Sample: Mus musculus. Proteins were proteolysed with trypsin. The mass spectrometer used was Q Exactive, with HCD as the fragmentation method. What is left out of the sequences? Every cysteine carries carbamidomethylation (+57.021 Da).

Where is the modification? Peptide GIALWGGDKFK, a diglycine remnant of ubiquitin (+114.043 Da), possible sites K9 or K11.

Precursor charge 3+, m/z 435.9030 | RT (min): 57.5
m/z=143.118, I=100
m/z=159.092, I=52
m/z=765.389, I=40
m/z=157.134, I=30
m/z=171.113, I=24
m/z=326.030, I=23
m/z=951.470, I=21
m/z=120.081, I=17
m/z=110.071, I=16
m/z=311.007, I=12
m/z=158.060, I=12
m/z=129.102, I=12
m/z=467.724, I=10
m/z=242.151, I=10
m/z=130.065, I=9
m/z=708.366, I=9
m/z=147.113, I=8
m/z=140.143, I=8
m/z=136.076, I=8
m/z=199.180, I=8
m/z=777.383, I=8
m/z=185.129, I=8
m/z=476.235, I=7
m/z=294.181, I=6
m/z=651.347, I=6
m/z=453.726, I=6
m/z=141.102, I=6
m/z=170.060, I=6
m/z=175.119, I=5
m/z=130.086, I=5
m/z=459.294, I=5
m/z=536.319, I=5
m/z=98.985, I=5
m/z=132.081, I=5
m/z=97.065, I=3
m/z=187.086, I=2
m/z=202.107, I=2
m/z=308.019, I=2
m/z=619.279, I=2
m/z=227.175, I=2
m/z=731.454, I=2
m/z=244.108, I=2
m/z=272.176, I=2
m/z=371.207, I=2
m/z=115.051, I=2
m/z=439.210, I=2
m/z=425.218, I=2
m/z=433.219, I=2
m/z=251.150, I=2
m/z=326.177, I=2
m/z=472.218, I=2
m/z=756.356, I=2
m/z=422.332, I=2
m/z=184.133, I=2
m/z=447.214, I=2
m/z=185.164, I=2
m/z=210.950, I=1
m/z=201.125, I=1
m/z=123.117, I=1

The answer is K9, corresponding to GIALWGGDK[GG]FK. Agreement with y1 at 147.113 and y2 at 294.181 is found for K9 but not for K11.

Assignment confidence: 99%
Ions assigned:
147.113,y1
294.181,y2
536.319,y3
651.347,y4
326.177,y4(2+)
708.366,y5
765.389,y6
951.470,y7
476.235,y7(2+)
171.113,b2
242.151,b3
129.102,y1-H2O
130.086,y1-NH3
467.724,y7-NH3(2+)
143.118,a2
115.051,int(GG)
157.134,int(IA-CO)
185.129,int(IA)
244.108,int(WG)
371.207,int(ALW)
472.218,int(GGDK[GG])
120.081,F immonium
159.092,W immonium